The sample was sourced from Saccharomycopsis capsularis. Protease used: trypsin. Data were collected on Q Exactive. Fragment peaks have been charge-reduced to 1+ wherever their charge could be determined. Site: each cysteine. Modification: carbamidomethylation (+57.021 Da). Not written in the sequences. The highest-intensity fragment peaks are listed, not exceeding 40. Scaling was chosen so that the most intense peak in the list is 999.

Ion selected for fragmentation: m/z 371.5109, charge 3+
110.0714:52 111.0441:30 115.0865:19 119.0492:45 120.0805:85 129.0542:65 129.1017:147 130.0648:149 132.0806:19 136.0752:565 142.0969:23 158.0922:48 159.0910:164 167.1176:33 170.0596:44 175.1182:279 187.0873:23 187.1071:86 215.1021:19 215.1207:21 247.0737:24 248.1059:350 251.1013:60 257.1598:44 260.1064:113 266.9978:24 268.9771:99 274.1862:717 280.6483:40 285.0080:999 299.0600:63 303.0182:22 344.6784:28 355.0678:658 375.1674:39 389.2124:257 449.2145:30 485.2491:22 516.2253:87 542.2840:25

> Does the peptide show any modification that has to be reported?
No.

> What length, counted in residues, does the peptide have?
Its length is 8 residues.

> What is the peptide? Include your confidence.
KMDWYDVR, probability 0.95

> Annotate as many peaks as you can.
y(1) +R (175.1182), y(2) +V (274.1862), y(3) +D (389.2124), b(3) +KMD (375.1674), y(1)-NH3 (158.0922), y(2)-NH3 (257.1598), imm(Y) (136.0752), imm(W) (159.0910)

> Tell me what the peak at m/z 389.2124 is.
The ion at m/z 389.2124 is y(3), corresponding to the last 3 residues (DVR), charge 1+.

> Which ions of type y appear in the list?
y1, y2 and y3.

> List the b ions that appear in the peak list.
b3.

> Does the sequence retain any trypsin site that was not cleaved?
n = 1; after K1.